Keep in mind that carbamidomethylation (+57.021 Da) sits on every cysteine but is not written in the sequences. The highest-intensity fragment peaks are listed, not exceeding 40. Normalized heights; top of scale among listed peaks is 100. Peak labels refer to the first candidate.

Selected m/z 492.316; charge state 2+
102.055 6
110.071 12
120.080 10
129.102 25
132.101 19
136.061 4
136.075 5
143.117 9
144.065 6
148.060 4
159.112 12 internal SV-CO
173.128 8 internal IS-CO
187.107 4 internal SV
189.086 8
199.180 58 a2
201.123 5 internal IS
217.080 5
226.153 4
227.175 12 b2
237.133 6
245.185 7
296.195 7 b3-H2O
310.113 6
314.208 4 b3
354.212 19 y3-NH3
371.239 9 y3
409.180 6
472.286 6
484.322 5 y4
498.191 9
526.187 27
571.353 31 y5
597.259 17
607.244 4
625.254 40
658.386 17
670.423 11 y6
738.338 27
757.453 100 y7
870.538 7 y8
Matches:
- LISVSLPRV, very strong, 99%
Mods: none
Organism: Bacillus subtilis
Observed mass: 982.617 Da
Stretches of unproven order: P7-V9

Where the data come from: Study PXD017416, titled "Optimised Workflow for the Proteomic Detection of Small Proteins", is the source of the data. Sample organism: Bacillus subtilis subsp. subtilis str. 168. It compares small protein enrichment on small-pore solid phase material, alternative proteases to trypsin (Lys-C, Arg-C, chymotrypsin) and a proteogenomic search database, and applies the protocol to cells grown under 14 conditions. Conditions of this sample: strain: 168 trp+; material: cells (intracellular proteins); extract: Lys-C digest; method: Q Exactive, HCD. Protease for the digest: trypsin. Spectra were acquired by HCD fragmentation.